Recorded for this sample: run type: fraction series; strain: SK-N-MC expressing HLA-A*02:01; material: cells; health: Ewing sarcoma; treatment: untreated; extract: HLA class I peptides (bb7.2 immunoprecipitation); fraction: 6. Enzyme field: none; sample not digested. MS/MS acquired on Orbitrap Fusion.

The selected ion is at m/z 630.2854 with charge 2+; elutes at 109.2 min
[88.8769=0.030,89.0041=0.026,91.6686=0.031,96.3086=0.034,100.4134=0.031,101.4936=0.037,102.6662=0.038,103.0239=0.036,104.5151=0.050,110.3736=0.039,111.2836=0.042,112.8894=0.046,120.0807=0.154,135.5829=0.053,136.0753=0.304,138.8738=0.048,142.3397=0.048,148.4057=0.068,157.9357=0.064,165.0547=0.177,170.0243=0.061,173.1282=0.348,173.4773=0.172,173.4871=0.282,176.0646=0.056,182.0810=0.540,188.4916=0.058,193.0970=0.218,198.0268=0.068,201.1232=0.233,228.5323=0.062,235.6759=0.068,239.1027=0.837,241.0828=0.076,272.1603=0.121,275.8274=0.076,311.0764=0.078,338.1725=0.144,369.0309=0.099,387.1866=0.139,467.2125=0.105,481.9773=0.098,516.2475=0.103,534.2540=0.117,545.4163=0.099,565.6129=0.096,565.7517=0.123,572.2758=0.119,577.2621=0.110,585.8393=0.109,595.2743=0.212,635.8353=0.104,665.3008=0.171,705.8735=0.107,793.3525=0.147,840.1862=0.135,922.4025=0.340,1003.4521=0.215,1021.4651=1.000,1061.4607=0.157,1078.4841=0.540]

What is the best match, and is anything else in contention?
SLADFMQEVGY
Match confidence: 99%

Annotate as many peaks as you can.
- 182.0810: y1
- 239.1027: y2
- 338.1725: y3
- 467.2125: y4
- 595.2743: y5
- 201.1232: b2
- 272.1603: b3
- 387.1866: b4
- 534.2540: b5
- 665.3008: b6
- 793.3525: b7
- 922.4025: b8
- 1021.4651: b9
- 1078.4841: b10
- 577.2621: y5-H2O
- 516.2475: b5-H2O
- 1003.4521: b9-H2O
- 1061.4607: b10-NH3
- 173.1282: a2
- 120.0807: imm. F
- 136.0753: imm. Y

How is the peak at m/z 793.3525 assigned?
The ion at m/z 793.3525 is b7, corresponding to the first 7 residues (SLADFMQ), charge 1+.

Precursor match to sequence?
m/z calculated: 630.2843. Resulting error: +1.8 ppm.

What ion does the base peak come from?
The annotation at m/z 1021.4651 is b9, which stands for the first 9 residues (SLADFMQEV), charge 1+.

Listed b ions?
b2, b3, b4, b5, b6, b7, b8, b9 and b10.